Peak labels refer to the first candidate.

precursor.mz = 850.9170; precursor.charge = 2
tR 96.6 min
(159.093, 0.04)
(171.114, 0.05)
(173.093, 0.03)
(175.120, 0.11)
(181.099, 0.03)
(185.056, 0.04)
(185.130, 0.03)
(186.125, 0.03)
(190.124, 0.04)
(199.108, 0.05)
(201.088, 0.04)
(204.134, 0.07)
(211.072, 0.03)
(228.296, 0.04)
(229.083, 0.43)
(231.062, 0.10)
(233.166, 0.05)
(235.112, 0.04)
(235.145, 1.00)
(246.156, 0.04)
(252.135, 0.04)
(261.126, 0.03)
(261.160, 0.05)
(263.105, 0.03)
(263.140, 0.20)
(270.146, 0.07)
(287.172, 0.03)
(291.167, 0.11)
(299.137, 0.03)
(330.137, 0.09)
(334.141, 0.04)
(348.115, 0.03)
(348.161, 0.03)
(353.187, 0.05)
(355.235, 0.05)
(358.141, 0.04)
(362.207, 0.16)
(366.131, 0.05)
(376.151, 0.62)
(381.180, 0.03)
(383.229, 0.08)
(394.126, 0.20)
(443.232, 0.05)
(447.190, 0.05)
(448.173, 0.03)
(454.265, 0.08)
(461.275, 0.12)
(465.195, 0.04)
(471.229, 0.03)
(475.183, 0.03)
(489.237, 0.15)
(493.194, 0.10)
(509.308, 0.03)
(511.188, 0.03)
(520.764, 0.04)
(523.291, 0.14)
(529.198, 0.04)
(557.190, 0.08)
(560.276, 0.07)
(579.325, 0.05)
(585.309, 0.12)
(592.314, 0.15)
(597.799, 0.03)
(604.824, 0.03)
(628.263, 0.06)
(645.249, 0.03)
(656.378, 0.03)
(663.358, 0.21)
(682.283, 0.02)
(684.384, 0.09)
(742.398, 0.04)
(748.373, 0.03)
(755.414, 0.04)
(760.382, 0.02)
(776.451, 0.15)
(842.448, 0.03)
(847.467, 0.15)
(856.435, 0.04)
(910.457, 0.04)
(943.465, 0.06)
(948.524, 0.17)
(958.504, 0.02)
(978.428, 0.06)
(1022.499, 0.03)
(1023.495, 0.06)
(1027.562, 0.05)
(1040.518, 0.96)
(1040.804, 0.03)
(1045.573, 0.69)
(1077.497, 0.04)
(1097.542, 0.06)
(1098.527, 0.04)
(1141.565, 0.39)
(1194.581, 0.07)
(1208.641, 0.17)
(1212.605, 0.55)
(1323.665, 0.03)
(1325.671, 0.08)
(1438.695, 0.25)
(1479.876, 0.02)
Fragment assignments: 175.120: y1; 246.156: y2; 579.325: y5; 742.398: y6; 856.435: y7; 943.465: y8; 1040.518: y9; 520.764: y9++; 1141.565: y10; 1212.605: y11; 663.358: y12++; 229.083: b2; 376.151: b3; 489.237: b4; 560.276: b5; 1022.499: y9-H2O; 1023.495: y9-NH3; 1194.581: y11-H2O; 597.799: y11-H2O++; 211.072: b2-H2O; 358.141: b3-H2O; 471.229: b4-H2O; 201.088: a2; 348.161: a3; 252.135: internal ATP-H2O; 270.146: internal ATP; 299.137: internal PSN; 383.229: internal IATP; 682.283: internal PSNYGY
Potential peptides:
1. [Acetyl]-ADFIATPSNYGYIAR 85%
Modifications: acetylation on the N-terminus; Molecular formula: C78H113N19O24; Precursor error: -0.7 ppm; Explained intensity: 41%; Backbone bonds with an ion: 11 of 14; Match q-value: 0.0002; Protein: Transferrin-like domain-containing protein (A0A8R2AJ17); Residues: 431-445; Stretches of unproven order: A1-D2, G11-I13

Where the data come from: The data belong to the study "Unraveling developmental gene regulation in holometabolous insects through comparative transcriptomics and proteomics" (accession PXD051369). The biological source of the sample is Bombyx mori. Experimental condition: material: whole animal; time: pupa, day 3 post-pupation; stage: pupa. Enzyme used for proteolysis: trypsin. Fragment spectra were generated by HCD and measured on Orbitrap Exploris 480.